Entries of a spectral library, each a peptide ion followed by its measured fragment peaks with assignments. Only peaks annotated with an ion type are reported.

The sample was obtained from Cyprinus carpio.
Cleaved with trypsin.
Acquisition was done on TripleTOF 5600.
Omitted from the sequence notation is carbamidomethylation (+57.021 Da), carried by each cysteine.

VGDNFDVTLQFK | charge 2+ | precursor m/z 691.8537
<pre>
120.082 372 "immonium F"
129.103 500 "a2"
147.114 432 "y1"
276.169 243 "y2-H2O"
294.182 615 "y2"
369.145 311 "b4-NH3"
535.318 379 "y4"
631.229 189 "b6-NH3"
633.304 243 "y11-H2O 2+"
636.377 679 "y5"
735.432 878 "y6"
850.468 1000 "y7"
997.545 368 "y8"
1226.607 122 "y10"
1283.627 243 "y11"
</pre>
Estimated confidence: confident

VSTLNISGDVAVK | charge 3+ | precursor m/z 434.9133
<pre>
147.110 79 "y1"
169.096 53 "b2-H2O"
187.107 87 "b2"
187.145 71 "int. TL-CO"
215.103 71 "int. DV"
215.137 80 "int. TL"
228.132 214 "int. LN"
246.181 267 "y2"
260.087 222 "int. SGD"
270.145 310 "b3-H2O"
272.123 194 "int. GDV"
288.155 142 "b3"
297.156 61 "int. NIS-H2O"
315.165 72 "int. NIS"
317.219 170 "y3"
329.183 152 "y7-H2O 2+"
343.161 285 "int. GDVA"
373.244 53 "a4"
383.233 88 "b4-H2O"
401.238 79 "b4"
416.217 105 "int. STLN"
416.281 170 "y4"
497.274 54 "b5-H2O"
498.263 150 "b5-NH3"
515.289 221 "b5"
531.316 170 "y5"
588.333 1000 "y6"
593.327 43 "y12-H2O 2+"
628.356 95 "b6"
657.354 53 "y7-H2O"
675.369 982 "y7"
770.453 18 "y8-H2O"
788.459 44 "y8"
885.471 70 "y9-NH3"
902.495 72 "y9"
</pre>
Estimated confidence: confident